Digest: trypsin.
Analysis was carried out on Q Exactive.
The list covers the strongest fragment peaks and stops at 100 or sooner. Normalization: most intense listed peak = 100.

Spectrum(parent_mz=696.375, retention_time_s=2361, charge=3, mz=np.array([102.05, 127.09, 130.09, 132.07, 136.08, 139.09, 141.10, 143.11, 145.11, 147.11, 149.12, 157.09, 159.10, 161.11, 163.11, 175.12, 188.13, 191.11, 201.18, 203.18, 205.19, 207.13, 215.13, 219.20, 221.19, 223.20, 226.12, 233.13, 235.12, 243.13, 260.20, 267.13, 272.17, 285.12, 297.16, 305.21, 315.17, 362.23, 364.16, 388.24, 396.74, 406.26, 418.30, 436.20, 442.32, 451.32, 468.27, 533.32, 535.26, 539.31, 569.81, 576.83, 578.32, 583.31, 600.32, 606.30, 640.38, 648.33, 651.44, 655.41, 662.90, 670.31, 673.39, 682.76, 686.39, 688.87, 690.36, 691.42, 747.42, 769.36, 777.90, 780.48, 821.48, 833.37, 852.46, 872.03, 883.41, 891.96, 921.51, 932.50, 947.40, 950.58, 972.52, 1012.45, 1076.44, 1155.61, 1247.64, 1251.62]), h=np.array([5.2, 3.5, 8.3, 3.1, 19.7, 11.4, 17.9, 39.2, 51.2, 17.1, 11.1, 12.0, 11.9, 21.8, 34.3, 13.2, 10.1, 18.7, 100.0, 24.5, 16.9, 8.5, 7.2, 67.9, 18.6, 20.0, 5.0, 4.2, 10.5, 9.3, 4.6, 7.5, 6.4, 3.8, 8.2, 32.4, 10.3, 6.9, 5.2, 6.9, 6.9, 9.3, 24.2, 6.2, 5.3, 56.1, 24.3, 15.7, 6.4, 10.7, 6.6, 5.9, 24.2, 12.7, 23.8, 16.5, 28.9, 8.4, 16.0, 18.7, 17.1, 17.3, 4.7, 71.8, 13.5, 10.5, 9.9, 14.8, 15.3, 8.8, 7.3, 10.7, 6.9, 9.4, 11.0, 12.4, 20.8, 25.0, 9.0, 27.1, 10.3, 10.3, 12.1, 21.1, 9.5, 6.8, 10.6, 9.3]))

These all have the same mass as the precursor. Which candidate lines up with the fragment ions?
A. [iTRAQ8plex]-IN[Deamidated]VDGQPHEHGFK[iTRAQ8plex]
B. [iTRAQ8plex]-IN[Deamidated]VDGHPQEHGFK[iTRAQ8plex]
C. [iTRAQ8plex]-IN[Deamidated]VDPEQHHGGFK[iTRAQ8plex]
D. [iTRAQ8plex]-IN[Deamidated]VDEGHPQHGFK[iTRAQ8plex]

Result: A, [iTRAQ8plex]-IN[Deamidated]VDGQPHEHGFK[iTRAQ8plex].

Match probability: 99%
Peak annotations: [(102.05, "immonium E"), (305.21, "whole tag"), (396.74, "y4 2+"), (418.30, "b1"), (451.32, "y1"), (533.32, "b2"), (578.32, "y7 2+"), (648.33, "b9 2+"), (655.41, "y3"), (747.42, "b4"), (777.90, "y11 2+"), (921.51, "y5"), (932.50, "b6"), (1155.61, "y7")]